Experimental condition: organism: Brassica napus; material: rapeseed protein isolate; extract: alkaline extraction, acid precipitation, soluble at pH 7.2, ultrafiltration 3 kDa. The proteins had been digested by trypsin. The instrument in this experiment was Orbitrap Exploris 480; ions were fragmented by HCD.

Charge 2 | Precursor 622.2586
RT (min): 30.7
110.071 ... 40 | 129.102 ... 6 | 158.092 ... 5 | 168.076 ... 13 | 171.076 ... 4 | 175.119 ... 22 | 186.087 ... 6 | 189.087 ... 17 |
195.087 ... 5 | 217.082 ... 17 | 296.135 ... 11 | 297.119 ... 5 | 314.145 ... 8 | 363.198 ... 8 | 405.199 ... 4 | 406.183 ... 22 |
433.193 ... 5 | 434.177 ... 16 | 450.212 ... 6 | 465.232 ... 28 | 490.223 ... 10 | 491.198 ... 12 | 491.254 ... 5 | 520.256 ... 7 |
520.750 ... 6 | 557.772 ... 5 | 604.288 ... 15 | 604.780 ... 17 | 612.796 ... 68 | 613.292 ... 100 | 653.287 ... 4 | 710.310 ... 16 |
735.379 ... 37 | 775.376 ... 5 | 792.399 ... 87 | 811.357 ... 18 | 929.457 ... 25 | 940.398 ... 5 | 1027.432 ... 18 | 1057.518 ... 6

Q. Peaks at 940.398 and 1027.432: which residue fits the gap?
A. Observed difference: 87.034. Matching residue: serine (S). Residue mass: 87.032.

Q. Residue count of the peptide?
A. The peptide has 11 residues.

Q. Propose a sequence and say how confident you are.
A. SESETGYGEER
Probability correct: 99%

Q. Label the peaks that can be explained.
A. y_1 +R = 175.119, y_4 +GEE = 490.223, y_5 +Y = 653.287, y_6 +G = 710.310, y_7 +T = 811.357, y_7^2+ = 406.183, y_8 +E = 940.398, y_9 +S = 1027.432, b_2 +SE = 217.082, y_1-NH3 = 158.092, a_2 = 189.087

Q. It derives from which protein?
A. BnaC04g31650D protein (BnaC04g31650D, A0A078GYM2, Brassica napus), residues 175 to 185.